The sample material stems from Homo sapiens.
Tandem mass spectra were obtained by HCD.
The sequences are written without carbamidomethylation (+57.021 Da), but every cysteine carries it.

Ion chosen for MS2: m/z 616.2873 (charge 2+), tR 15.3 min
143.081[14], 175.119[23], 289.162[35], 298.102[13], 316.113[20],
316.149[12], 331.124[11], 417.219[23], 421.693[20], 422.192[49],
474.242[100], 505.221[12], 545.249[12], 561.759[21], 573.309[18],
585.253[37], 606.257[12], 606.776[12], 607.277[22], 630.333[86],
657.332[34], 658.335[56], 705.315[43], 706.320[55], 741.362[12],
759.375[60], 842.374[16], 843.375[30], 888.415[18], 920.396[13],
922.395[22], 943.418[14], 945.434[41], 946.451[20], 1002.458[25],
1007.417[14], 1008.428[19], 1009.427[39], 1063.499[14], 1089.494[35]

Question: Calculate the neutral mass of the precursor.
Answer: 1230.560 Da, found by subtracting 1.00728 from the m/z and multiplying the difference by 2.

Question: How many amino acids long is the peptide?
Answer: Peptide length = 15 residues.

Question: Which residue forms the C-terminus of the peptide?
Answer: Residue: arginine (R).

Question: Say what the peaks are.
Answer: 175.119 -> y1 +R, 289.162 -> y3 +GG, 417.219 -> y5 +GA, 474.242 -> y6 +G, 573.309 -> y7 +V, 630.333 -> y8 +G, 759.375 -> y9 +E, 888.415 -> y10 +E, 945.434 -> y11 +G, 1002.458 -> y12 +G, 1089.494 -> y13 +S, 545.249 -> y13(2+), 143.081 -> b2 +AA, 943.418 -> b12, 741.362 -> y9-18, 607.277 -> p-18(2+), 298.102 -> int(GEE-18), 316.113 -> int(GEE), 331.124 -> int(SGGE)

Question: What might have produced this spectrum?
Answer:
* AASGGEEGVGGAGGR (prob. 99%)

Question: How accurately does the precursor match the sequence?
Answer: Expected m/z 616.2867; deviation +0.9 ppm.